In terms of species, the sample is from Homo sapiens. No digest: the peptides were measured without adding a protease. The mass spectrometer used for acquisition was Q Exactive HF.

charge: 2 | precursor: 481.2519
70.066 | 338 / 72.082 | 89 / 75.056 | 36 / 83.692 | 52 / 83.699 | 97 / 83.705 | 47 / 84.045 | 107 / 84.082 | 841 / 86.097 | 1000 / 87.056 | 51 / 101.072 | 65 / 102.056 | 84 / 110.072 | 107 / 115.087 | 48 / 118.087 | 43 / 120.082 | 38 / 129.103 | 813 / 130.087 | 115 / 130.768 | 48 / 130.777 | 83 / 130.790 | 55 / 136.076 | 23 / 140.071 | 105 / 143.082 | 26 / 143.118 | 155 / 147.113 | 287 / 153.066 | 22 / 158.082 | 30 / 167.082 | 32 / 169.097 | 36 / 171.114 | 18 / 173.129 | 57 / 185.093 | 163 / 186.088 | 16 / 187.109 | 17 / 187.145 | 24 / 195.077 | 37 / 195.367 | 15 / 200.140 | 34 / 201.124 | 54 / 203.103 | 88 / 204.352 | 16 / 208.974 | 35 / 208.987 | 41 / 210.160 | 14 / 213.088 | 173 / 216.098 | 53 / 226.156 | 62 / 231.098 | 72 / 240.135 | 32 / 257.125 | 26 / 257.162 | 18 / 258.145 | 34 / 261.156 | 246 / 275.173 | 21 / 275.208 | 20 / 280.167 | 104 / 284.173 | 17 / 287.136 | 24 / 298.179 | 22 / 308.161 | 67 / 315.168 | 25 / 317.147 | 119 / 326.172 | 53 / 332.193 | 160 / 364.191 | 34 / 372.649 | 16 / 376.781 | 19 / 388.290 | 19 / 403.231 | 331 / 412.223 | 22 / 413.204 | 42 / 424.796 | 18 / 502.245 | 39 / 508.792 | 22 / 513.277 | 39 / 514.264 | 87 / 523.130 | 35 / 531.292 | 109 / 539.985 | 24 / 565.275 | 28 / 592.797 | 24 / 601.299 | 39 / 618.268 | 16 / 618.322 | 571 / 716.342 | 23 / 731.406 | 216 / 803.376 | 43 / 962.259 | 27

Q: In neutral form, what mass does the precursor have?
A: 960.489 Da [(m/z − 1.00728) × 2].

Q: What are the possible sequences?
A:
1) ETLSQAGQK	0.99

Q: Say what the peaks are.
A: 86.10 = immonium L/I; 84.08 = immonium K-NH3; 129.10 = y1-H2O; 618.32 = y6; 403.23 = y4; 147.11 = y1; 731.41 = y7; 213.09 = b2-H2O; 332.19 = y3; 130.09 = y1-NH3; 531.29 = y5; 84.05 = immonium E-H2O; 203.10 = a2; 514.26 = y5-NH3; 102.06 = a1; 231.10 = b2; 101.07 = immonium Q; 173.13 = internal LS-CO; 201.12 = internal LS; 326.17 = b3-H2O; 216.10 = internal SQ; 413.20 = b4-H2O; 601.30 = y6-NH3; 258.15 = y2-NH3; 257.13 = internal QAG; 315.17 = y3-NH3; 287.14 = internal SQA; 275.17 = y2; 257.16 = y2-H2O; 186.09 = internal GQ

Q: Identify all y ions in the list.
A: y1, y2, y3, y4, y5, y6 and y7.

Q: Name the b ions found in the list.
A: b2.

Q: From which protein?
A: Tumor protein D52 (TPD52, P55327), residues 141 to 149 (other genes whose proteins hold it: 1).